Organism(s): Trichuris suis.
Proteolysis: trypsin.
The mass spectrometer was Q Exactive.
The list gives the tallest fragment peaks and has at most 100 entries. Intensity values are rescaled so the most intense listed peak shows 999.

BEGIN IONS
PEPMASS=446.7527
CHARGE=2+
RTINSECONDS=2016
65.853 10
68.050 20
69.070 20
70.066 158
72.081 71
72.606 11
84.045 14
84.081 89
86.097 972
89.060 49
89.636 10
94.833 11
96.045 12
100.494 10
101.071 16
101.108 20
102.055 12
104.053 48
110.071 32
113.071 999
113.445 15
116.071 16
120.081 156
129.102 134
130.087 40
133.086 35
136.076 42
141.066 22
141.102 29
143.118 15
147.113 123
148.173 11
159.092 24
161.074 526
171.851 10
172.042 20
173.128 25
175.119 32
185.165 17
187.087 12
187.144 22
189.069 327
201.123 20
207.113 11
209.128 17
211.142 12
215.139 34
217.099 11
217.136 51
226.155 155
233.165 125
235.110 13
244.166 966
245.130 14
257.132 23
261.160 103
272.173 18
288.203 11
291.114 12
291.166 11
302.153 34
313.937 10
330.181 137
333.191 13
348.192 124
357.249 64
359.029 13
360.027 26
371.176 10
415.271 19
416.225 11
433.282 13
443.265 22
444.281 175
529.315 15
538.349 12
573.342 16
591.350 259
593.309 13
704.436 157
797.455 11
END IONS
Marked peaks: 70.07 [immonium P], 84.08 [immonium K-NH3], 86.10 [immonium L/I], 101.11 [immonium K], 104.05 [immonium M], 120.08 [immonium F], 129.10 [y1-H2O], 130.09 [y1-NH3], 147.11 [y1], 161.07 [a2], 173.13 [internal SL-CO], 189.07 [b2], 201.12 [internal SL], 207.11 [internal FS-CO], 211.14 [internal LP], 217.10 [internal FS-H2O], 217.14 [internal ML-CO], 226.16 [y2-H2O], 233.17 [internal LF-CO], 235.11 [internal FS], 244.17 [y2], 245.13 [internal ML], 261.16 [internal LF], 302.15 [b3], 330.18 [internal LFS-H2O], 348.19 [internal LFS], 357.25 [y3], 444.28 [y4], 573.34 [y5-H2O], 591.35 [y5], 704.44 [y6]
Ranking:
* GMLFSLPK, probability 0.99
Elemental formula: C42H69N9O10S
Mass error: +2.3 ppm
Matched intensity: 72%
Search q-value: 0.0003
Protein match: phosphoenolpyruvate carboxykinase (GTP) (M513_02015, A0A085MIT4)
Species: Trichuris suis
Order not shown by the fragments: G1-M2